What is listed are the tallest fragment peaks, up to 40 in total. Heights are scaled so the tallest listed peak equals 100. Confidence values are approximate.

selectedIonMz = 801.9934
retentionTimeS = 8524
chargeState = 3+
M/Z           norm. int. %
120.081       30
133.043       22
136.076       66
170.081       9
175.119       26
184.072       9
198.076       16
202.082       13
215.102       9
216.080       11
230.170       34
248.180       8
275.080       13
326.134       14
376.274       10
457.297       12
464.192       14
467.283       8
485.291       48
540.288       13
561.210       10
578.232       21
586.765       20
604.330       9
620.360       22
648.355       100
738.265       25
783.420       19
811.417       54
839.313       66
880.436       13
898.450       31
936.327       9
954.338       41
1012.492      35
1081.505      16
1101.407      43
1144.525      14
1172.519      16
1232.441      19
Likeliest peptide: (tmt)-PGTYYSNC(cam)MFDTC(cam)NC(cam)ER - confident, 99%
Precursor error: -0.3 ppm; Bonds covered: 13 of 16; Taxon: Homo sapiens; Residues whose order the peaks leave open: P1-T3, C15-E16
Annotated peaks:
m/z 648.355: b4
m/z 136.076: imm(Y)
m/z 839.313: y6
m/z 811.417: b5
m/z 485.291: b3
m/z 1101.407: y8
m/z 954.338: y7
m/z 1012.492: b7
m/z 230.170: cleaved tag
m/z 898.450: b6
m/z 120.081: imm(F)
m/z 175.119: y1
m/z 738.265: y5
m/z 133.043: imm(C(cam))
m/z 620.360: a4
m/z 578.232: y4
m/z 1232.441: y9
m/z 783.420: a5
m/z 1172.519: b8
m/z 464.192: y3
m/z 1144.525: a8
m/z 880.436: b6-H2O
m/z 275.080: NC(cam) internal
m/z 202.082: SN internal
m/z 457.297: a3
m/z 561.210: y4-NH3
m/z 184.072: SN-H2O internal
m/z 936.327: y7-H2O
m/z 467.283: b3-H2O

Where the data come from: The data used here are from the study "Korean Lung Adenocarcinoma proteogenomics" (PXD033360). The material is from Homo sapiens. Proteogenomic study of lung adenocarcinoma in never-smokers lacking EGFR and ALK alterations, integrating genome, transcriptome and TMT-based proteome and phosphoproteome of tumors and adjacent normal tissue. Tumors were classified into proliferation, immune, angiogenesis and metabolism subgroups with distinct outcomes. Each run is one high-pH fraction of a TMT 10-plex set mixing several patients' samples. Conditions of this sample: material: lung tissue; clinical group: never-smoker lung adenocarcinoma without EGFR or ALK alteration; extract: tryptic peptides, high-pH reversed-phase fraction, global proteome; fraction: 13. Proteolysis: trypsin. Precursors were fragmented using HCD; instrument: Q Exactive.